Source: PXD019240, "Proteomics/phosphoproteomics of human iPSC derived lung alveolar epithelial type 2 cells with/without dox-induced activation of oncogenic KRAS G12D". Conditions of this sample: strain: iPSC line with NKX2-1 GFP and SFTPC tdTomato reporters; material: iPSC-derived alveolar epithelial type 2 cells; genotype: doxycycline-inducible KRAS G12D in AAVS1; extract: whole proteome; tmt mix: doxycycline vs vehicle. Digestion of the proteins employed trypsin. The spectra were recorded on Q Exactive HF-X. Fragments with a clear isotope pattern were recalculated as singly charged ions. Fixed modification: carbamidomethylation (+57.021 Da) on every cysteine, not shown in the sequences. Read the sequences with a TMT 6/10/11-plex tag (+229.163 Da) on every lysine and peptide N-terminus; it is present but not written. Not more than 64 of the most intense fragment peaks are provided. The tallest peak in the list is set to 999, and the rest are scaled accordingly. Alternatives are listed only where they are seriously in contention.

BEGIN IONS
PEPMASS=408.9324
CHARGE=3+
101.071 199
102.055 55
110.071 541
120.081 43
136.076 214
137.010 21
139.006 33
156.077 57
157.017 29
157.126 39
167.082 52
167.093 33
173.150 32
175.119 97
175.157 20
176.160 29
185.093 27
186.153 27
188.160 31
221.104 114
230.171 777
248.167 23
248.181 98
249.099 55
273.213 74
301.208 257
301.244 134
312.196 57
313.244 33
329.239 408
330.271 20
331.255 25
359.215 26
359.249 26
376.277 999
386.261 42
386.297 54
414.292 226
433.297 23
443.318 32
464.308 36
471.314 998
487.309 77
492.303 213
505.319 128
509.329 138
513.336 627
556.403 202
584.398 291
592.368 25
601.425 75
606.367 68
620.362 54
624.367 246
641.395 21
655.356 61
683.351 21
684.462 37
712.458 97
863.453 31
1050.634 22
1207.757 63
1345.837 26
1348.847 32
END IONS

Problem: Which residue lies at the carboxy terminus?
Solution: Lysine, symbol K.

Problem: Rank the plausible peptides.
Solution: ALGLQHK
P(correct): 98%

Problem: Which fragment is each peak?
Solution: 101.07 imm Q | 110.07 imm H | 230.17 intact tag | 273.21 a1 | 301.21 b1 | 359.25 y1-NH3 | 376.28 y1 | 386.30 a2 | 414.29 b2 | 443.32 a3 | 471.31 b3 | 513.34 y2 | 556.40 a4 | 584.40 b4 | 624.37 y3-NH3 | 641.40 y3 | 684.46 a5 | 712.46 b5

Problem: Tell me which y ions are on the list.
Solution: y1, y2 and y3.